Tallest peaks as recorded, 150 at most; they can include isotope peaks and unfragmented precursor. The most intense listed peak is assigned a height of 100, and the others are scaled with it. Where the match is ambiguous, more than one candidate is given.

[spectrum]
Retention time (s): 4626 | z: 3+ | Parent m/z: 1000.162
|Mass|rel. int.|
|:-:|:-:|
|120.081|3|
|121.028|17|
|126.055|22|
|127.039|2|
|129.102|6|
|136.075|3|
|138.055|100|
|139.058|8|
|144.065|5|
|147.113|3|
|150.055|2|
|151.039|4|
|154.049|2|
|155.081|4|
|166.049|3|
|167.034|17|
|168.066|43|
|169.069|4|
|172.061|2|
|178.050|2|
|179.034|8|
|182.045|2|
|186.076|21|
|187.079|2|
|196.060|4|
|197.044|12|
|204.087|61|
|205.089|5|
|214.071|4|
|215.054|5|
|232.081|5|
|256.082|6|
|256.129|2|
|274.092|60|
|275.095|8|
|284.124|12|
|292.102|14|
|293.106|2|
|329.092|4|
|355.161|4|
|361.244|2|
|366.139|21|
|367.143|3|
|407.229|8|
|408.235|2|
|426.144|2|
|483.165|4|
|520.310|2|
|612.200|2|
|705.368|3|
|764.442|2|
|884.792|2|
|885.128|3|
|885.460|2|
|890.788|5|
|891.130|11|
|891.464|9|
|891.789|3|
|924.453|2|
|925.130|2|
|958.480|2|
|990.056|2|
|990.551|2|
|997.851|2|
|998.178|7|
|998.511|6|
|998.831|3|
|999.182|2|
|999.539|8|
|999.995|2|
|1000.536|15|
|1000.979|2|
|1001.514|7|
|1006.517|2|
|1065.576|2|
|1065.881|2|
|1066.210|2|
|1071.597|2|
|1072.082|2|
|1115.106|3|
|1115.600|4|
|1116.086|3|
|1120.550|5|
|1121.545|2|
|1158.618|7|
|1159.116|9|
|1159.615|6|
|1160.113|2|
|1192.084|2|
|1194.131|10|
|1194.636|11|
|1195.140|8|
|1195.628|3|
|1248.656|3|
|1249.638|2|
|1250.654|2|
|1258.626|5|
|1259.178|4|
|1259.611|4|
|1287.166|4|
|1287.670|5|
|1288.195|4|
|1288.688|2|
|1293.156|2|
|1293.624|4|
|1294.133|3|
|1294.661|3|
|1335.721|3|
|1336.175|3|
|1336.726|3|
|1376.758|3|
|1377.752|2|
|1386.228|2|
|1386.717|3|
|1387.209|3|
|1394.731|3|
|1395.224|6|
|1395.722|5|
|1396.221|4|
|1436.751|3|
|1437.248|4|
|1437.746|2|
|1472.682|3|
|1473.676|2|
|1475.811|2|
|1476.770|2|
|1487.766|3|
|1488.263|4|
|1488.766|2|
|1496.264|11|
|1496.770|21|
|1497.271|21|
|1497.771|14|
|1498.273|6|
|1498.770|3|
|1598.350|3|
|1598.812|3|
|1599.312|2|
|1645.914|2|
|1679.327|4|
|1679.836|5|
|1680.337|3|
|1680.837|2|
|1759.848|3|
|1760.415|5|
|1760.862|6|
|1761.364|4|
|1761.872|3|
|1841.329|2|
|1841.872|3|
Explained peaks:
y22++ iso1	1194.636
y22++	1194.131
y21++ iso1	1159.116
y22++ iso2	1195.140
y21++	1158.618
y21++ iso2	1159.615
y1-H2O	129.102
y24++ iso1	1287.670
y10	1120.550
y20++ iso1	1115.600
b3	329.092
b5	483.165
y24++	1287.166
immonium Y	136.075
y1	147.113
y11	1248.656
y20++	1115.106
y12	1376.758
y18++	990.056
y12 iso1	1377.752
y23-H2O++	1249.638
y18++ iso1	990.551
y13	1475.811
b4	426.144
y9	1006.517
y19++	1071.597
y21++ iso3	1160.113
y3	361.244
y15	1645.914
b6	612.200
y10 iso1	1121.545
Possible identities:
* C[+57.0215]AN[-17.0265]PGEASSYYAVAVVKKNSGVTWDTLK | 35%

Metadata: Material from Dicentrarchus labrax was analysed. Sample conditions: material: blood serum. Peptides were produced with trypsin as the protease. Which instrument? Orbitrap Exploris 480.